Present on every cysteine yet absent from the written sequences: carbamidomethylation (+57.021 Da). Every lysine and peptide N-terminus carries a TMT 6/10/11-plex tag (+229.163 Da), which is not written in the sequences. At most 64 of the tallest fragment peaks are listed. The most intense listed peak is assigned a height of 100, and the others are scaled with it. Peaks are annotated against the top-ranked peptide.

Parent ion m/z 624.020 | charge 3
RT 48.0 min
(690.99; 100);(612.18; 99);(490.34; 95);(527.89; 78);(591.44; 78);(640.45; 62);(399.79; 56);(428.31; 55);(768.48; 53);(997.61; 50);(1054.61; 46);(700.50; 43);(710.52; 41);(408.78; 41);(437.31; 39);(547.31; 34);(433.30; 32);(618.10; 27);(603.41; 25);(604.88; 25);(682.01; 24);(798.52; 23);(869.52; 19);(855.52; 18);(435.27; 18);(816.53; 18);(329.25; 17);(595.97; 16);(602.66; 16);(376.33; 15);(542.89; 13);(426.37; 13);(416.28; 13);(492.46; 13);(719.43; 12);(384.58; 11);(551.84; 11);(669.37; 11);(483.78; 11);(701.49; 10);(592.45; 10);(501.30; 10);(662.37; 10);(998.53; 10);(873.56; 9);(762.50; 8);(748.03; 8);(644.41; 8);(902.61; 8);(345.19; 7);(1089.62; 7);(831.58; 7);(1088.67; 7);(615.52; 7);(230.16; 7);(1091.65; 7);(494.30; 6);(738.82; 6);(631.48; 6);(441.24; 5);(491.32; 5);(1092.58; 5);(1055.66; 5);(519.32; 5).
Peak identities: 376.33 [y1 +K]; 433.30 [y2 +G]; 490.34 [y3 +G]; 591.44 [y4 +T]; 662.37 [y5 +A]; 719.43 [y6 +G]; 816.53 [y7 +P]; 408.78 [y7^2]; 873.56 [y8 +G]; 437.31 [y8^2]; 501.30 [y9^2 +Q]; 551.84 [y10^2 +T]; 329.25 [b1 +V]; 426.37 [b2 +P]; 669.37 [b4 +QD]; 768.48 [b5 +V]; 869.52 [b6 +T]; 435.27 [b6^2]; 997.61 [b7 +Q]; 1054.61 [b8 +G]; 527.89 [b8^2]; 604.88 [b10^2 +PG]; 640.45 [b11^2 +A]; 690.99 [b12^2 +T]; 748.03 [b14^2 +GG]; 416.28 [y2-NH3]; 644.41 [y5-H2O]; 798.52 [y7-H2O]; 855.52 [y8-H2O]; 492.46 [y9-H2O^2]; 542.89 [y10-H2O^2]; 762.50 [y14-H2O^2]; 595.97 [b10-H2O^2]; 631.48 [b11-H2O^2]; 682.01 [b12-H2O^2]; 710.52 [b13-H2O^2]; 738.82 [b14-H2O^2]; 618.10 [prec-H2O^3]; 491.32 [y3 iso1]; 592.45 [y4 iso1]; 998.53 [b7 iso1]; 1055.66 [b8 iso1]
Candidate sequences:
* VPQDVTQGPGATGGK - 0.99
Mods: only the fixed ones; Molecular formula: C75[13C]8H138N20[15N]2O26; Calculated mass: 1869.0362 Da; Explained intensity: 72%; Backbone bonds with an ion: 13 of 14; Taxon: Homo sapiens; Neutral mass: 1869.038 Da; Order not shown by the fragments: Q3-D4

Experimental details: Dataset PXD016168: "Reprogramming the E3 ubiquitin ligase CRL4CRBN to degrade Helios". This one is from Homo sapiens. Conditions of this sample: run type: fraction series; strain: Jurkat; material: cells; health: T-cell acute lymphoblastic leukemia cell line; time: 4 hours; tmt channels: vehicle (DMSO) x3, ALV1 1 µM, ALV2 1 µM; fraction: 10. For digestion, trypsin was used. Fragmentation was carried out by CID, with Orbitrap Fusion Lumos as the instrument. Fragments were measured at unit resolution, so match them within 0.5 m/z.